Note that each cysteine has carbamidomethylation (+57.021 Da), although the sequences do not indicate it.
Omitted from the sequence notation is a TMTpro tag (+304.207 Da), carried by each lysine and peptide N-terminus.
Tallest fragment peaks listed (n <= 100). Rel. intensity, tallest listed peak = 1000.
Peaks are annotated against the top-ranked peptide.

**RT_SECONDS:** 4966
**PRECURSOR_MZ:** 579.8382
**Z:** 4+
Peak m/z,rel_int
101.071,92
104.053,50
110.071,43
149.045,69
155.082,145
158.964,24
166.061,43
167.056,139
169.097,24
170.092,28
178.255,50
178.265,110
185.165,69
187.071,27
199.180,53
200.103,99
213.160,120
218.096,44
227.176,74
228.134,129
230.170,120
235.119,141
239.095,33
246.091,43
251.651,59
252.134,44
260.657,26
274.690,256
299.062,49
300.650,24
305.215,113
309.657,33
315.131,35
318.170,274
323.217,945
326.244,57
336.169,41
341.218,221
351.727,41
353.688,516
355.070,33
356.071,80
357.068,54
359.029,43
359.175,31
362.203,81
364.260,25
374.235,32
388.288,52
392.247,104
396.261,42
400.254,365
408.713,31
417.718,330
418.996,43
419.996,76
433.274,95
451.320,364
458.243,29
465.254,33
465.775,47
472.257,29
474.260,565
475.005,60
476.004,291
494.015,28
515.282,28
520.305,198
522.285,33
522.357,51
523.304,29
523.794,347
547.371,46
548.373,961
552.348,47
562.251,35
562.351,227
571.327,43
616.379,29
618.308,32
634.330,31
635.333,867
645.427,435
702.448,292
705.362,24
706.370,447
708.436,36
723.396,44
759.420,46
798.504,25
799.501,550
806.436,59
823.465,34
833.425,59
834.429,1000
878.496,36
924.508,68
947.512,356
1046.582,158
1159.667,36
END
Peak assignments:
m/z 101.071: imm. Q
m/z 104.053: imm. M
m/z 155.082: int. PG
m/z 185.165: int. LV-CO
m/z 187.071: int. DA
m/z 199.180: int. LL-CO
m/z 200.103: int. AQ
m/z 213.160: int. LV
m/z 218.096: int. NM-CO
m/z 227.176: int. LL
m/z 228.134: int. LN
m/z 246.091: int. NM
m/z 252.134: int. PGP
m/z 274.690: y2 2+
m/z 305.215: intact tag
m/z 315.131: int. QDA
m/z 323.217: y3 2+
m/z 326.244: int. LVL
m/z 341.218: int. QLV
m/z 351.727: y4 2+
m/z 359.175: int. LNM
m/z 392.247: b1
m/z 400.254: y5 2+
m/z 451.320: y1
m/z 465.775: y6 2+
m/z 472.257: int. LLNM
m/z 520.305: b2
m/z 548.373: y2
m/z 618.308: b3-NH3
m/z 635.333: b3
m/z 645.427: y3
m/z 702.448: y4
m/z 706.370: b4
m/z 799.501: y5
m/z 806.436: a5
m/z 834.429: b5
m/z 947.512: b6
m/z 1046.582: b7
m/z 1159.667: b8
First choice: SQDAQLVLLNMPGPPK
Estimated confidence: near certain, 99%
Mass error: +3.0 ppm; Matched intensity: 63%; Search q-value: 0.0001; Species: Mus musculus

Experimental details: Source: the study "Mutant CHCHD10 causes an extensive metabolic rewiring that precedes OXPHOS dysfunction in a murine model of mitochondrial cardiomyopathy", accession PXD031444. Taxonomy: Mus musculus. Experimental condition: material: heart. Digestion: trypsin. The instrument was Orbitrap Fusion Lumos, and the fragmentation method was HCD.